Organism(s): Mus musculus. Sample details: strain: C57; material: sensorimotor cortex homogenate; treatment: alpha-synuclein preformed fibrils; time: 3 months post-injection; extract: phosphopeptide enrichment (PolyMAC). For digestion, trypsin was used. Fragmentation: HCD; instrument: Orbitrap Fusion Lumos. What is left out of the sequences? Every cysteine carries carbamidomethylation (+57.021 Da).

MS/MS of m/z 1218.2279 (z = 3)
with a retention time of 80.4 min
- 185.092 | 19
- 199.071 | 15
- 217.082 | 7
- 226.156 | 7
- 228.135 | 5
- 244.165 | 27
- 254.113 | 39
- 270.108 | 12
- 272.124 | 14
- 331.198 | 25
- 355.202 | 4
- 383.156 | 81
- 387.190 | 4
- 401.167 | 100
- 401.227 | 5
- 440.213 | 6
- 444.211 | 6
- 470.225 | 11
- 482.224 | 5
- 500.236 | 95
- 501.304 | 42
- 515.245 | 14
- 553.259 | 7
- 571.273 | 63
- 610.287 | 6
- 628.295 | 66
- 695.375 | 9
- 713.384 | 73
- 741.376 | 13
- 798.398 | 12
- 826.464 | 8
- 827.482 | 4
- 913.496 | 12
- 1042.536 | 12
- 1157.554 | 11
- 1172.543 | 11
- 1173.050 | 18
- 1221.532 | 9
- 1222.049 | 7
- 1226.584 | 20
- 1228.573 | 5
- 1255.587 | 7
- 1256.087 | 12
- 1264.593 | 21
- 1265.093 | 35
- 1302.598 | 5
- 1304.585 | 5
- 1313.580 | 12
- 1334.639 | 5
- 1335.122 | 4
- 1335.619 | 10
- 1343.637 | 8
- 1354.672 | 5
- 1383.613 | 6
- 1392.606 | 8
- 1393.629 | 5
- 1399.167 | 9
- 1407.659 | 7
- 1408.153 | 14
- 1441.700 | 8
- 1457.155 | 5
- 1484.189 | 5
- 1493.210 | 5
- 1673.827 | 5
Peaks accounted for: {"y2 +PK": 244.165, "y3 +S": 331.198, "y5 +GL": 501.304, "y7 +PD": 713.384, "y8 +L": 826.464, "y9 +S": 913.496, "y10 +E": 1042.536, "y11 +D": 1157.554, "y23^2+": 1221.532, "y25^2+ +PS": 1313.580, "y27^2+ +GT": 1392.606, "b2 +(+42.01)-AA": 185.092, "b3 +S": 272.124, "b4 +E": 401.167, "b5 +V": 500.236, "b6 +A": 571.273, "b7 +G": 628.295, "b8 +L": 741.376, "b9 +G": 798.398, "y2-18": 226.156, "y7-18": 695.375, "y12-98": 1226.584, "y13-98": 1354.672, "y14-98": 1441.700, "y23-98^2+": 1172.543, "y25-98^2+": 1264.593, "y25-18^2+": 1304.585, "y27-98^2+": 1343.637, "y27-18^2+": 1383.613, "y29-98^2+": 1407.659, "b3-18": 254.113, "b4-18": 383.156, "b5-18": 482.224, "b6-18": 553.259, "b7-18": 610.287, "SE-18 internal": 199.071, "SE internal": 217.082, "VAG internal": 228.135, "PDG internal": 270.108, "ASEV internal": 387.190, "PDGLS internal": 470.225, "y23-98^2+ isotope": 1173.050, "y25-98^2+ isotope": 1265.093, "y29-98^2+ isotope": 1408.153}
Possible sequences:
* (+42.01)-AASEVAGLGAGTPSPSESSALCASKS(+79.97)DESLPDGLSPK | 0.90
* (+42.01)-AASEVAGLGAGTPSPSESSALCAS(+79.97)KSDESLPDGLSPK | 0.05
PTMs: acetylation on the N-terminus and phosphorylation on S26
Molecular formula: C148H243N40O63PS
Precursor error: +3.3 ppm
Matched intensity: 88%
Backbone bonds with an ion: 19 of 36
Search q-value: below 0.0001
Measured neutral mass: 3651.662 Da